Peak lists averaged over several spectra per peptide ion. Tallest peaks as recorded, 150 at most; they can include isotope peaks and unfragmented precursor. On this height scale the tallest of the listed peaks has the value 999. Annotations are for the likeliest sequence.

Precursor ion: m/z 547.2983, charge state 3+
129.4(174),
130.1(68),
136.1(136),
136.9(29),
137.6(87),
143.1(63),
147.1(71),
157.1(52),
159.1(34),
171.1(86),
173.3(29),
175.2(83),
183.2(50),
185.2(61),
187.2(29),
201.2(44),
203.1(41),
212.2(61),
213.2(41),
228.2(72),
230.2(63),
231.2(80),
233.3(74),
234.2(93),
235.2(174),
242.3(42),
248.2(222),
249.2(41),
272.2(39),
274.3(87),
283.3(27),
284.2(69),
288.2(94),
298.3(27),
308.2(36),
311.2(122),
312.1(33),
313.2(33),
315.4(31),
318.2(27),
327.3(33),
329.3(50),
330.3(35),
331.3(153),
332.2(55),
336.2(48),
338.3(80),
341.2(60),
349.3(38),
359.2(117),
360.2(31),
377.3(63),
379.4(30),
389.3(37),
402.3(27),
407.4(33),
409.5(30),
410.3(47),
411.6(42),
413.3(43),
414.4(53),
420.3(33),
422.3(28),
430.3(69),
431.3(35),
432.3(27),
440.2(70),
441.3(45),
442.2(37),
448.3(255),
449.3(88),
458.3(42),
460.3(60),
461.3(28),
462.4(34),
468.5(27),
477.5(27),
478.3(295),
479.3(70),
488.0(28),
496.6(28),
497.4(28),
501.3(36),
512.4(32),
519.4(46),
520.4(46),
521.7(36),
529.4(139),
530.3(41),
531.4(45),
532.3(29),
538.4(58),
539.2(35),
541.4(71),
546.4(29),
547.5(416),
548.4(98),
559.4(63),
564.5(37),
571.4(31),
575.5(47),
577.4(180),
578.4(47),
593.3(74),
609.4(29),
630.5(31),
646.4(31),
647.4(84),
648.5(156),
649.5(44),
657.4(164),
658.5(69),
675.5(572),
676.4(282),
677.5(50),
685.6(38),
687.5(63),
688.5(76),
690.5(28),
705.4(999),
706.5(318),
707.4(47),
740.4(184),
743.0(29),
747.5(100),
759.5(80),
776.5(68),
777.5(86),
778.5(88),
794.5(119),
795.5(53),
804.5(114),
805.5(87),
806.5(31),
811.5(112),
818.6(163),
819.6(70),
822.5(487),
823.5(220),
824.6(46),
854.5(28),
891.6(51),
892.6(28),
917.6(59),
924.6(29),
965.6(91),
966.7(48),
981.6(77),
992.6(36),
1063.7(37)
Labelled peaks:
y1: 147.1
y2: 248.2
y3: 377.3
y4: 478.3
y5: 577.4
y6: 648.5
y7: 705.4
y8: 818.6
y9: 965.6
b2: 235.2
b3: 349.3
b3++: 175.2
b4: 448.3
b5++: 274.3
b6: 675.5
b7: 822.5
b9: 992.6
b10: 1063.7
b14++: 747.5
y2-NH3: 231.2
y3-H2O: 359.2
b3-H2O: 331.3
b5-H2O: 529.4
b6-H2O: 657.4
b7-H2O: 804.5
a6: 647.4
b4 M+1: 449.3
y4 M+1: 479.3
b5-H2O M+1: 530.3
y5 M+1: 578.4
y6 M+1: 649.5
b6 M+1: 676.4
y7 M+1: 706.5
y8 M+1: 819.6
b7 M+1: 823.5
y9 M+1: 966.7
What it could be:
  HPNVVQFLGAVTETK [0.99]
PTMs: none; Chemical formula: C74H118N20O22; Monoisotopic mass: 1638.8730 Da; Matched intensity: 49%; Stretches of unproven order: H1-P2

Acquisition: Organism: Zea mays. Fragmentation method: HCD. The fragment scans are low resolution (about ±0.5 m/z).